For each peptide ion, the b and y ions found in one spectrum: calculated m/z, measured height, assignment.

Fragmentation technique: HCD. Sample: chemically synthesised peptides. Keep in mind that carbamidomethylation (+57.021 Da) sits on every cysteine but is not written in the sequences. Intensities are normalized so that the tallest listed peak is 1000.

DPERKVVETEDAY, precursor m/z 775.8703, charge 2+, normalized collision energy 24
```text
(182.08,50) = y1
(213.09,20) = b2
(253.12,40) = y2
(342.13,20) = b3
(368.15,20) = y3
(477.26,20) = b8²⁺
(497.19,20) = y4
(498.23,20) = b4
(527.78,20) = b9²⁺
(592.30,270) = b10²⁺
(598.24,40) = y5
(605.31,40) = y10²⁺
(626.33,20) = b5
(649.81,470) = b11²⁺
(669.83,20) = y11²⁺
(685.33,380) = b12²⁺
(718.36,1000) = y12²⁺
(725.39,80) = b6
(727.28,30) = y6
(824.46,110) = b7
(826.35,20) = y7
(953.51,80) = b8
(1054.55,20) = b9
(1183.60,30) = b10
(1298.62,10) = b11
```

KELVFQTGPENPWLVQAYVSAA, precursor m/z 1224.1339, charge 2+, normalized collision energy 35
```text
(161.09,200) = y2
(248.12,430) = y3
(258.14,380) = b2
(347.19,140) = y4
(371.23,340) = b3
(470.30,1000) = b4
(510.26,170) = y5
(617.37,560) = b5
(622.32,440) = b11²⁺
(670.85,530) = b12²⁺
(709.35,140) = y7
(745.42,650) = b6
(763.89,790) = b13²⁺
(820.43,930) = b14²⁺
(846.47,650) = b7
(869.96,290) = b15²⁺
(903.49,380) = b8
(933.99,180) = b16²⁺
(969.51,770) = b17²⁺
(1129.59,370) = b10
(1204.64,90) = y11
(1243.63,930) = b11
(1526.76,100) = b13
```

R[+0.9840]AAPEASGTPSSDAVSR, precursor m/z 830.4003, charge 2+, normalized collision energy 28
```text
(175.12,20) = y1
(229.13,90) = b2
(262.15,60) = y2
(300.17,260) = b3
(361.22,20) = y3
(432.26,70) = y4
(526.26,20) = b5
(597.30,20) = b6
(634.32,20) = y6
(680.82,1000) = y14²⁺
(716.34,320) = y15²⁺
(721.35,20) = y7
(751.86,20) = y16²⁺
(818.40,590) = y8
(842.40,20) = b9
(919.45,90) = y9
(976.47,270) = y10
(1063.50,340) = y11
(1134.54,220) = y12
(1263.58,60) = y13
(1360.63,490) = y14
(1431.67,50) = y15
(1502.71,10) = y16
```

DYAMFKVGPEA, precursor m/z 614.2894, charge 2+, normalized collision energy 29
```text
(279.10,1000) = b2
(316.15,150) = y3
(350.13,830) = b3
(373.17,150) = y4
(439.73,30) = y8²⁺
(472.24,170) = y5
(481.18,70) = b4
(600.34,340) = y6
(628.24,30) = b5
(747.40,850) = y7
(855.41,40) = b7
(878.44,610) = y8
(912.43,40) = b8
(949.48,620) = y9
```

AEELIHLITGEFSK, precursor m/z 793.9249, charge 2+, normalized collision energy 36
```text
(147.11,250) = y1
(201.09,770) = b2
(234.14,440) = y2
(330.13,1000) = b3
(381.21,300) = y3
(443.21,450) = b4
(510.26,50) = y4
(516.28,240) = y9²⁺
(556.30,130) = b5
(567.28,210) = y5
(572.82,20) = y10²⁺
(629.36,20) = y11²⁺
(668.33,450) = y6
(693.36,390) = b6
(781.41,480) = y7
(806.44,350) = b7
(894.49,400) = y8
(919.52,140) = b8
(1020.57,20) = b9
(1031.55,540) = y9
(1077.59,20) = b10
(1144.64,120) = y10
(1206.64,110) = b11
```

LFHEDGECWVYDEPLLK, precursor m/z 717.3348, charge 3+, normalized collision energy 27
```text
(147.11,50) = y1
(260.20,20) = y2
(398.22,20) = b3
(414.68,20) = b7²⁺
(439.24,70) = y7²⁺
(470.33,210) = y4
(488.77,20) = y8²⁺
(494.70,60) = b8²⁺
(527.26,30) = b4
(587.73,130) = b9²⁺
(599.38,150) = y5
(637.27,30) = b10²⁺
(642.29,30) = b5
(699.31,30) = b6
(714.40,320) = y6
(828.35,150) = b7
(877.47,1000) = y7
(976.53,270) = y8
(988.38,370) = b8
(1162.61,60) = y9
(1174.46,200) = b9
(1273.53,70) = b10
```

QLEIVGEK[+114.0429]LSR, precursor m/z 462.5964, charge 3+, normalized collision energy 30
```text
(175.12,150) = y1
(242.15,70) = b2
(262.15,500) = y2
(309.19,220) = y4²⁺
(371.19,110) = b3
(373.71,270) = y5²⁺
(375.24,710) = y3
(402.22,540) = y6²⁺
(451.76,560) = y7²⁺
(484.28,80) = b4
(508.30,90) = y8²⁺
(572.82,30) = y9²⁺
(583.34,30) = b5
(617.37,470) = y4
(640.37,20) = b6
(746.42,220) = y5
(769.41,30) = b7
(803.44,1000) = y6
(902.51,310) = y7
(1015.59,30) = y8
```